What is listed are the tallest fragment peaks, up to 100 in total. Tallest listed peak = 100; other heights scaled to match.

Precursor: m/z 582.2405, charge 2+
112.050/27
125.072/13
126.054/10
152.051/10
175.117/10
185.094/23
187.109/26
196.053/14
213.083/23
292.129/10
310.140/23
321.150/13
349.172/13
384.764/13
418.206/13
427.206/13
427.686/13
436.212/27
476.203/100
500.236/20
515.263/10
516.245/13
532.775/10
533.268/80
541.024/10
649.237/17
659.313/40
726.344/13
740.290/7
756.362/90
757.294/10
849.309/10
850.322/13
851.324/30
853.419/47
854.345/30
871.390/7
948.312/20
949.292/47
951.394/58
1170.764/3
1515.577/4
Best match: DPPPGS(+79.97)PSSSR
Estimated confidence: very high
PTMs: phosphorylation on S6; Theoretical neutral mass: 1162.4656 Da; Precursor error: +0.7 ppm; Intensity explained: 63%; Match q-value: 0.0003; Neutral mass: 1162.466 Da; Order taken from the database: D1-P2, G5-S6
Assignments: [(175.117, "y1+"), (185.094, "a2+"), (213.083, "b2+"), (292.129, "b3-H2O+"), (310.140, "b3+"), (418.206, "y4-H2O+"), (427.206, "y9-H3PO4++"), (436.212, "y4+"), (476.203, "y9++"), (515.263, "y5-H2O+"), (516.245, "y5-NH3+"), (533.268, "y5+"), (659.313, "y7-H3PO4+"), (756.362, "y8-H3PO4+"), (757.294, "y7+"), (853.419, "y9-H3PO4+"), (854.345, "y8+"), (951.394, "y9+")]

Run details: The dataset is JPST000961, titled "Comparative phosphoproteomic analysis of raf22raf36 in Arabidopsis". The sample was taken from Arabidopsis thaliana. Proteins were digested with trypsin. Acquisition was done on TripleTOF 5600.